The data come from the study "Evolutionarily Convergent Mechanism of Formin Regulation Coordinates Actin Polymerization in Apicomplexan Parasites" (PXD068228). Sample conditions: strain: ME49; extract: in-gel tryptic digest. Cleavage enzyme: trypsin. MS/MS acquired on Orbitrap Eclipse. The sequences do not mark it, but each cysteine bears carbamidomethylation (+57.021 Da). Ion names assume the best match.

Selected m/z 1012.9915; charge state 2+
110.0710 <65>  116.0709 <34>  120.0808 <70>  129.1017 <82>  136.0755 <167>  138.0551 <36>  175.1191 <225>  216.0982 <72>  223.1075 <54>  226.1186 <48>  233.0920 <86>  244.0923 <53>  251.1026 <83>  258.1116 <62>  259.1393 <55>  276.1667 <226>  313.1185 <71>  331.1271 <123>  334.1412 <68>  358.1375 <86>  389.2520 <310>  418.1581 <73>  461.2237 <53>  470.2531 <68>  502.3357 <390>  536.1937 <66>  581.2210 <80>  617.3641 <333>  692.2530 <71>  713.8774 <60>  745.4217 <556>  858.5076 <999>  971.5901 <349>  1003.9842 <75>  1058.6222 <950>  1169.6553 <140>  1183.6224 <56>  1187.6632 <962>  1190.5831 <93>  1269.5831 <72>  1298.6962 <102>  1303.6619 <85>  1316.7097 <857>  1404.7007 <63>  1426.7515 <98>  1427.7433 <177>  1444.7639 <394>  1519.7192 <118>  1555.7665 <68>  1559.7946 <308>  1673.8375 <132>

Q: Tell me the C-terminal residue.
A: Arginine (R).

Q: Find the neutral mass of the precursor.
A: Neutral mass = 2 × (m/z − 1.00728) = 2023.968 Da.

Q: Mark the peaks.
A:
mz,ion
175.12,y1 +R
276.17,y2 +T
389.25,y3 +I
502.34,y4 +I
617.36,y5 +D
745.42,y6 +Q
858.51,y7 +L
971.59,y8 +I
1058.62,y9 +S
1187.66,y10 +E
1316.71,y11 +E
1444.76,y12 +Q
1559.79,y13 +D
1673.84,y14 +N
251.10,b2 +YS
581.22,b5 +TND
259.14,y2-NH3
1169.66,y10-H2O
1298.70,y11-H2O
1426.75,y12-H2O
1427.74,y12-NH3
713.88,y12-H2O++
233.09,b2-H2O
334.14,b3-H2O
692.25,b6-NH3
223.11,a2
1003.98,precursor-H2O++
216.10,int(TN)
244.09,int(DQ)
331.13,int(TND)
358.14,int(NDQ)
418.16,int(STND)
136.08,imm(Y)

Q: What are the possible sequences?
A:
1. YSTNDQEESILQDIITR 99%

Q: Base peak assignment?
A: Ion: y7. m/z: 858.5076. Corresponds to the last 7 residues (LQDIITR), charge 1+.

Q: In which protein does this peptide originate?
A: Uracil phosphoribosyltransferase (uprt, Q26998), residues 16 to 32.

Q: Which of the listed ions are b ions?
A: b2 and b5.